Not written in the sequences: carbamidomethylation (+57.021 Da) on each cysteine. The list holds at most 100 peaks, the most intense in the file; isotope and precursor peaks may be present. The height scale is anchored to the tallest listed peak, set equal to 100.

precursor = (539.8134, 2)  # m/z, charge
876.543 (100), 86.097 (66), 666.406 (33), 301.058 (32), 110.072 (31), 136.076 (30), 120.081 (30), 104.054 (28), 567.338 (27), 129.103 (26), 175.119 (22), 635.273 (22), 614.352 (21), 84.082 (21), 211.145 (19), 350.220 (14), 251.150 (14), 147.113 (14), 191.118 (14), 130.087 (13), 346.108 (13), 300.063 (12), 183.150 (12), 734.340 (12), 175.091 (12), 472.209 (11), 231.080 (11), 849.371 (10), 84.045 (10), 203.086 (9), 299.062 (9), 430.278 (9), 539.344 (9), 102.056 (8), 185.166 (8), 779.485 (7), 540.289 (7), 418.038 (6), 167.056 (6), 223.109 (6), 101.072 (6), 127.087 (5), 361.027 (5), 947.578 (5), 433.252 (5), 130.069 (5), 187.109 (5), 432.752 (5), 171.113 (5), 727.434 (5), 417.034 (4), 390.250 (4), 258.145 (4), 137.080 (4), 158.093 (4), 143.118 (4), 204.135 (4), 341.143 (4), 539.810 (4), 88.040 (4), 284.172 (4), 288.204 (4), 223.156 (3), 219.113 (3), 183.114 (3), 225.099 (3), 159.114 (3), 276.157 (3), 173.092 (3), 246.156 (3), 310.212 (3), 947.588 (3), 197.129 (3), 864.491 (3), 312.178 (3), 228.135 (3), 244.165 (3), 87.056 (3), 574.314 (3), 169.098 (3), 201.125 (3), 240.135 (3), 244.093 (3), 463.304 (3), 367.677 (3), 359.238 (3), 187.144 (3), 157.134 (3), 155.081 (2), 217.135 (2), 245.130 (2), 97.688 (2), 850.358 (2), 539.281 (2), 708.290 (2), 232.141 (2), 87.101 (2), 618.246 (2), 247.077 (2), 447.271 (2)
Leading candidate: MAPLVHALAR (confidence 0.99)
Monoisotopic mass: 1077.6117 Da | Bond coverage: 9 of 9 | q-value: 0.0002 | Protein: UDP-N-acetylglucosamine 2-epimerase (wecB, A0ABD0BRI9) | Location: 16-25 | Organism: Enterobacter cloacae | Measured neutral mass: 1077.612 Da
Fragment matches: 175.119 -> y1, 246.156 -> y2, 359.238 -> y3, 430.278 -> y4, 567.338 -> y5, 284.172 -> y5^2, 666.406 -> y6, 779.485 -> y7, 390.250 -> y7^2, 876.543 -> y8, 947.578 -> y9, 203.086 -> b2, 158.093 -> y1-NH3, 175.091 -> a2, 539.810 -> p^2, 310.212 -> internal PLV, 350.220 -> internal LVH, 447.271 -> internal PLVH, 86.097 -> Imm-L/I, 104.054 -> Imm-M, 110.072 -> Imm-H, 87.101 -> Imm-L/I+i

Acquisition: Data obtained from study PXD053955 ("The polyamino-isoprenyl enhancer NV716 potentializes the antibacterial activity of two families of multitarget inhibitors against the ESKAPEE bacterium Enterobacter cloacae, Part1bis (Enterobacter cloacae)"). Organism of origin: Enterobacter cloacae. Recorded for this sample: strain: ATCC 23355; material: cell lysate; extract: streptavidin enrichment of click-labelled proteins. The peptides come from proteins digested with trypsin. Tandem mass spectra were obtained on Q Exactive Plus. Charge deconvolution was applied to those fragments whose charge was readable.